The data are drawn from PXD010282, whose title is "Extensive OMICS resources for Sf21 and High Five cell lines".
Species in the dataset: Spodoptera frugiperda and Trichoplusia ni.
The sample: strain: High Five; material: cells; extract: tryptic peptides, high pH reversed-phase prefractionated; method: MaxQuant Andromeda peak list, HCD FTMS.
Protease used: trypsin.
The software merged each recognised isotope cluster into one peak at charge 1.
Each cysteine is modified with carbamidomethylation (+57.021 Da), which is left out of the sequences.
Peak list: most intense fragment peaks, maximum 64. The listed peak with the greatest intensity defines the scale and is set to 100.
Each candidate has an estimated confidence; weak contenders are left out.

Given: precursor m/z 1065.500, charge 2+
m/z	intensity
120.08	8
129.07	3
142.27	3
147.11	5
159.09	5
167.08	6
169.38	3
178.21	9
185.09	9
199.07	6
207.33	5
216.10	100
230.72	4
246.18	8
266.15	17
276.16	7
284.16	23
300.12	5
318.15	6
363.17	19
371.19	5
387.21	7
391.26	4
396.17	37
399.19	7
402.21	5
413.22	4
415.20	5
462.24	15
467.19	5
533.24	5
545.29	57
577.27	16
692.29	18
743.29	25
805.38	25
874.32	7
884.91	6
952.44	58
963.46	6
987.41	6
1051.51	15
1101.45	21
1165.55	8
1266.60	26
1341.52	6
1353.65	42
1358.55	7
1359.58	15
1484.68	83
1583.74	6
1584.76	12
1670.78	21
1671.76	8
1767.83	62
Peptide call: TNFPSVMSTNVFLDDWEK
Confidence: very strong, 99%
Mods: none; Chemical formula: C96H140N22O31S; Theoretical neutral mass: 2128.9776 Da; Matched intensity: 69%; Bond coverage: 16 of 17; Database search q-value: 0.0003; Source protein: Sentrin-specific protease 1-like (LOC113493062, A0A7E5VED1); Protein positions: 55-72; Protein's organism: Trichoplusia ni
Peak annotations: 120.08 -> imm F, 147.11 -> y1, 159.09 -> imm W, 167.08 -> internal PS-H2O, 185.09 -> internal PS, 199.07 -> b2-NH3, 216.10 -> b2, 266.15 -> internal PSV-H2O, 276.16 -> y2, 284.16 -> internal PSV, 318.15 -> internal SVM, 363.17 -> b3, 415.20 -> internal PSVM, 462.24 -> y3, 577.27 -> y4, 692.29 -> y5, 805.38 -> y6, 952.44 -> y7, 1051.51 -> y8, 1165.55 -> y9, 1266.60 -> y10, 1353.65 -> y11, 1484.68 -> y12, 1583.74 -> y13, 1584.76 -> y13+i, 1670.78 -> y14, 1767.83 -> y15